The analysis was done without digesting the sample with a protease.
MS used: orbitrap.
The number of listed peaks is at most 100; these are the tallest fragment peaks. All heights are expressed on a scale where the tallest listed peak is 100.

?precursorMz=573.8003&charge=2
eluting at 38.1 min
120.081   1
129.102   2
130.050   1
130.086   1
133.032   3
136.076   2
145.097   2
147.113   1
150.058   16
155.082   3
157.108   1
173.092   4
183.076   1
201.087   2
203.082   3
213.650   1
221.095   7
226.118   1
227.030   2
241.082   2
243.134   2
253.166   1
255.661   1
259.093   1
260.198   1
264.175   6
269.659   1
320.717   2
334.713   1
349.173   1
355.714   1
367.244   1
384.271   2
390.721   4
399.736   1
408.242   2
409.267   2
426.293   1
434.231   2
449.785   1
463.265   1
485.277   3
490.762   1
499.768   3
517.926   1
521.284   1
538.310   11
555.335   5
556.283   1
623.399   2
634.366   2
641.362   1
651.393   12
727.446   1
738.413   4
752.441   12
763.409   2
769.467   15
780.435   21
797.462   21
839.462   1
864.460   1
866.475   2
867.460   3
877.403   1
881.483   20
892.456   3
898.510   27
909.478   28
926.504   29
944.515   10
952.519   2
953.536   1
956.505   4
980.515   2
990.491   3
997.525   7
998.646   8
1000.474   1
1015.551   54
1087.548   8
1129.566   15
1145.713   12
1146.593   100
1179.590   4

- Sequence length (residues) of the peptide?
  It has 9 residues.

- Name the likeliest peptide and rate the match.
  {"RIRELEEAM": 0.99}

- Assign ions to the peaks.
  150.058 (y1) | 221.095 (y2) | 253.166 (b2-17) | 269.659 (b4-17^2) | 334.713 (b5^2) | 390.721 (b6-17^2) | 409.267 (b3-17) | 426.293 (b3) | 490.762 (b8-17^2) | 538.310 (b4-17) | 555.335 (b4) | 651.393 (b5-17) | 769.467 (a6) | 780.435 (b6-17) | 797.462 (b6) | 877.403 (y7) | 898.510 (a7) | 909.478 (b7-17) | 926.504 (b7) | 980.515 (b8-17) | 990.491 (y8) | 1146.593 (p)

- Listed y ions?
  y1, y2, y7 and y8.